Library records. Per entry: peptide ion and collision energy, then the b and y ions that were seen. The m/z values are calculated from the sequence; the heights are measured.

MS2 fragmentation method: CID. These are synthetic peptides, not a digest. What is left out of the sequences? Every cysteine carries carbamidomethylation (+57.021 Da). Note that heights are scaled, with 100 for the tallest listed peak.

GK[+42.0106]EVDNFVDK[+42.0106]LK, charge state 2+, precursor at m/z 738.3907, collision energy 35
228.1343[17](b2) 260.1969[9](y2) 357.1768[38](b3)
430.3024[21](y3) 456.2453[19](b4) 545.3293[65](y4)
571.2722[17](b5) 608.7958[1](b10++) 624.8271[3](y10++)
644.3978[41](y5) 665.3379[1](b11++) 685.3151[7](b6)
709.8799[5](y11++) 791.4662[30](y6) 832.3835[13](b7)
905.5091[49](y7) 931.4520[17](b8) 1020.5360[100](y8)
1046.4789[14](b9) 1119.6045[76](y9) 1216.5845[14](b10)
1248.6471[73](y10) 1329.6685[33](b11)

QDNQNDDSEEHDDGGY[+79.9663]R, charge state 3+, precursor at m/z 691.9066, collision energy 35
244.0928[1](b2) 324.1129[2](y5++) 358.1357[6](b3)
450.1558[15](y7++) 475.1701[2](y3) 486.1943[1](b4)
514.6771[12](y8++) 532.1915[26](y4) 579.1984[8](y9++)
600.2372[6](b5) 622.7144[42](y10++) 647.2185[21](y5)
656.7372[10](b11++) 680.2279[100](y11++) 714.2507[3](b12++)
715.2642[3](b6) 737.7413[42](y12++) 762.2454[20](y6)
771.7642[6](b13++) 794.7628[79](y13++) 830.2911[3](b7)
858.7921[1](y14++) 899.3043[4](y7) 915.8136[26](y15++)
917.3231[5](b8) 950.3005[1](b16++) 973.3270[5](y16++)
1028.3469[6](y8) 1046.3657[2](b9) 1157.3895[5](y9)

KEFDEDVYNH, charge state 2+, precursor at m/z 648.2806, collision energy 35
258.1448[12](b2) 270.1197[26](y2) 324.1428[1](y5++)
388.6641[5](y6++) 405.2133[9](b3) 433.1830[40](y3)
513.7244[7](b8++) 519.7118[3](y8++) 520.2402[73](b4)
532.2514[79](y4) 570.7458[3](b9++) 584.2331[7](y9++)
764.3098[71](b6) 776.3210[76](y6) 863.3781[47](b7)
891.3479[38](y7) 1026.4415[48](b8) 1038.4163[93](y8)
1140.4844[100](b9) 1167.4589[96](y9)

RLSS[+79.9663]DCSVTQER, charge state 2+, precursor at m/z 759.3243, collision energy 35
270.1924[7](b2) 304.1616[3](y2) 357.2245[7](b3)
360.1878[1](y6++) 400.1439[3](b6++) 432.2201[6](y3)
443.6599[2](b7++) 497.7166[5](y8++) 524.2228[5](b4)
533.2678[30](y4) 543.7179[10](b9++) 581.2158[4](y9++)
607.7472[3](b10++) 632.3362[11](y5) 639.2498[31](b5)
672.2685[6](b11++) 681.2738[2](y11++) 719.3682[61](y6)
799.2805[6](b6) 879.3989[100](y7) 886.3124[2](b7)
985.3809[6](b8) 994.4258[35](y8) 1086.4286[2](b9)
1161.4242[9](y9) 1214.4872[5](b10) 1248.4562[9](y10)
1343.5297[8](b11) 1361.5403[2](y11)